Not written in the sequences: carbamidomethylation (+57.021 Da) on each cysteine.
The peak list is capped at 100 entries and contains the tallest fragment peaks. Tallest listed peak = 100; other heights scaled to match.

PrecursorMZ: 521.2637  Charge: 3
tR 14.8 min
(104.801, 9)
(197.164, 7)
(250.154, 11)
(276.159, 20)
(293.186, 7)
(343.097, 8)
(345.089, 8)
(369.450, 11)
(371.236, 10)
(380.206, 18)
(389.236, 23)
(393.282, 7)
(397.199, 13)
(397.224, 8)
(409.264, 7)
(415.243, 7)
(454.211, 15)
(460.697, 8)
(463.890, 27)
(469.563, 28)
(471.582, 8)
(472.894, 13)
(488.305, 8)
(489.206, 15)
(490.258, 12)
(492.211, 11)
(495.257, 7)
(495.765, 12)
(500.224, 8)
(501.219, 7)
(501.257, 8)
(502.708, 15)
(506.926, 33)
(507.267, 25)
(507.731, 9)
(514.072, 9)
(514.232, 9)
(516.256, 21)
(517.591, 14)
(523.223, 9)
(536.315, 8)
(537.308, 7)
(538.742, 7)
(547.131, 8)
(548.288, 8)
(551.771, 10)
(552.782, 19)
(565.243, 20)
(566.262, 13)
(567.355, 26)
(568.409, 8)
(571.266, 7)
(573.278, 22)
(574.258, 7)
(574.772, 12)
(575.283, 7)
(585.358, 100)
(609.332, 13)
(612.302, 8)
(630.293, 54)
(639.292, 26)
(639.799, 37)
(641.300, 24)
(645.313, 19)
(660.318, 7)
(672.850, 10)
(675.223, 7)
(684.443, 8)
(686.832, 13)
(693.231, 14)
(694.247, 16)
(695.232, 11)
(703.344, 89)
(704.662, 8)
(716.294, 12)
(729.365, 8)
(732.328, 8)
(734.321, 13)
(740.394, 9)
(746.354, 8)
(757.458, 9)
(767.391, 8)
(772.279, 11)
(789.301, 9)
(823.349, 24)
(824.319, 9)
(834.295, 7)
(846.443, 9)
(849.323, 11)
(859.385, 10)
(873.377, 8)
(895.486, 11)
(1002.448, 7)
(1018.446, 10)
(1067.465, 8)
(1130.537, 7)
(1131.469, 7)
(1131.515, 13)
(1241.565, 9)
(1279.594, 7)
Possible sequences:
1. (+43.01)-LKECCDKPVLEK (prob. 0.90)
Modifications: carbamylation on the N-terminus
Formula: C65H112N18O22S2
Calculated monoisotopic mass: 1560.7640 Da
Explained intensity: 33%
Backbone bonds with an ion: 9 of 11
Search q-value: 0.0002
Observed mass: 1560.769 Da
Order taken from the database: C5-D6, E11-K12
Ion assignments:
mz,ion
276.159,y2
389.236,y3
488.305,y4
585.358,y5
293.186,y5²⁺
574.772,y9²⁺
639.292,y10²⁺
703.344,y11²⁺
574.258,b4
849.323,b6
489.206,b7²⁺
371.236,y3-H2O
567.355,y5-H2O
1130.537,y9-H2O
1131.515,y9-NH3
566.262,y9-NH3²⁺
630.293,y10-H2O²⁺
397.199,b3-NH3
716.294,b5-H2O

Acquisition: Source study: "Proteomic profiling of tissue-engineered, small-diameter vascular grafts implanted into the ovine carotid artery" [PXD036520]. The specimen is from Ovis aries. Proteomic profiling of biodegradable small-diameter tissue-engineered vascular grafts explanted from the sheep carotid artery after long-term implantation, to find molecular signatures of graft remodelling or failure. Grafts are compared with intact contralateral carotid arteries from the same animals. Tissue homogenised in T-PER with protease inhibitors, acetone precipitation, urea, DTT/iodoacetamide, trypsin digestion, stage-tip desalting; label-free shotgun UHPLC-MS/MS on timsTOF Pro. For digestion, trypsin was used. Measured on timsTOF Pro.